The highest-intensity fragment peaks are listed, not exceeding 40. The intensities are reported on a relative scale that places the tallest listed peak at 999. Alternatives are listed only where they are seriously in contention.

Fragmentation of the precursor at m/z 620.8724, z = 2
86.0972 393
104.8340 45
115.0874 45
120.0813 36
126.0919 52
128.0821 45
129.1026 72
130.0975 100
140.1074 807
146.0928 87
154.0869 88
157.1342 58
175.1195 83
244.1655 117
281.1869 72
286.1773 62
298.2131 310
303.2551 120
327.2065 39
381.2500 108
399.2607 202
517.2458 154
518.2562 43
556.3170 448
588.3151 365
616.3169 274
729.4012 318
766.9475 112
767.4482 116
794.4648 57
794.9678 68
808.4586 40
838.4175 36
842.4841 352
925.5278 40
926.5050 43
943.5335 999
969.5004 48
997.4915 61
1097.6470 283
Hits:
1) LK[+56.0262]TLLVNNNR (fairly high)
Elemental formula: C54H97N17O16 | Monoisotopic mass: 1239.7299 Da | Bond coverage: 6 of 9 | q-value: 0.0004 | Source protein: U2 small nuclear ribonucleoprotein A' (SNRPA1, P09661) | Residues: 66-75 | Organism: Homo sapiens | Measured neutral mass: 1239.730 Da | Order not fixed by the main ion series: L1-K2
Fragment assignments:
86.10 → Imm-L/I
175.12 → y1
281.19 → b2-NH3
286.18 → int. K[+56.0262]T
298.21 → b2
381.25 → b3-H2O
399.26 → b3
517.25 → y4
616.32 → y5
729.40 → y6
842.48 → y7
925.53 → y8-H2O
926.51 → y8-NH3
943.53 → y8

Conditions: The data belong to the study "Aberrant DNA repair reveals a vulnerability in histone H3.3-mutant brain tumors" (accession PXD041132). The sample material stems from Homo sapiens. The sample: run type: blank. Peptides were produced with trypsin as the protease. Note that the data were acquired on Q Exactive HF with HCD fragmentation.